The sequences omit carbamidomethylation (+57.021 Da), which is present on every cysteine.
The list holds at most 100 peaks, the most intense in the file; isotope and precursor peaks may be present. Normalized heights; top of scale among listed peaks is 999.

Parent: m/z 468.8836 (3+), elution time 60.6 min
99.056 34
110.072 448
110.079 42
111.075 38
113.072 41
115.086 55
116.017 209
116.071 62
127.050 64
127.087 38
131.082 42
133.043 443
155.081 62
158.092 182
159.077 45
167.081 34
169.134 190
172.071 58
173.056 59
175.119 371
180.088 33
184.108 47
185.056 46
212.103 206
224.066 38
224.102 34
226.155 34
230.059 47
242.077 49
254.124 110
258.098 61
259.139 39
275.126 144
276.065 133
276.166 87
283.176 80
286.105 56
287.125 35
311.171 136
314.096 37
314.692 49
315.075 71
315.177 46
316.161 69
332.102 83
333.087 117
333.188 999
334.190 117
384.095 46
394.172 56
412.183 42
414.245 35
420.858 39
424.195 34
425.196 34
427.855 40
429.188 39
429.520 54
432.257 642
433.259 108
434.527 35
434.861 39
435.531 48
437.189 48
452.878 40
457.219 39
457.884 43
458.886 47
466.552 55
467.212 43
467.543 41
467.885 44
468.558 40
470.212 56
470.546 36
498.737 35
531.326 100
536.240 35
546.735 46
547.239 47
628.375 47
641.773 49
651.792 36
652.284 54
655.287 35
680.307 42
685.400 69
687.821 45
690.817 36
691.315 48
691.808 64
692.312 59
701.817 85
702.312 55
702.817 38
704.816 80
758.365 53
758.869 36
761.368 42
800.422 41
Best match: ICDGCNGPVVGTR - 0.99
Monoisotopic mass: 1403.6286 Da | Precursor error: +0.3 ppm | Matched intensity: 42% | Bonds covered: 7 of 12 | Neutral mass: 1403.629 Da | Cleavage: one end was not made by the enzyme | Residues whose order the peaks leave open: I1-N6
Explained peaks: 175.119 (y_1) | 276.166 (y_2) | 333.188 (y_3) | 432.257 (y_4) | 531.326 (y_5) | 628.375 (y_6) | 314.692 (y_6^2+) | 685.400 (y_7) | 158.092 (y_1-NH3) | 259.139 (y_2-NH3) | 315.177 (y_3-H2O) | 316.161 (y_3-NH3) | 414.245 (y_4-H2O) | 332.102 (int GCN) | 333.087 (int CDG) | 133.043 (Imm-C(cam)) | 334.190 (y_3 isotope) | 433.259 (y_4 isotope)

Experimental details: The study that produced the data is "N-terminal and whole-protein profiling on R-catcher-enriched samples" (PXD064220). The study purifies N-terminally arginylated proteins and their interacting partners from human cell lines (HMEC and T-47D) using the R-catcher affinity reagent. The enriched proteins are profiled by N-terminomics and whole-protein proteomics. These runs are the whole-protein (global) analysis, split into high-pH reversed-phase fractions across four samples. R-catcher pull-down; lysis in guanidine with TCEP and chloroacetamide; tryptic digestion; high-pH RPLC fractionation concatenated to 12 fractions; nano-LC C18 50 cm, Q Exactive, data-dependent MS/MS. Sample conditions: organism: Homo sapiens; material: cell line lysate, R-catcher-enriched proteins; treatment: R-catcher pull-down (N-terminal arginylation binder); extract: whole-protein tryptic digest, high-pH RPLC fractionated; fraction: high-pH fraction 09. The digestion used trypsin. Instrument: Q Exactive; fragmentation: HCD.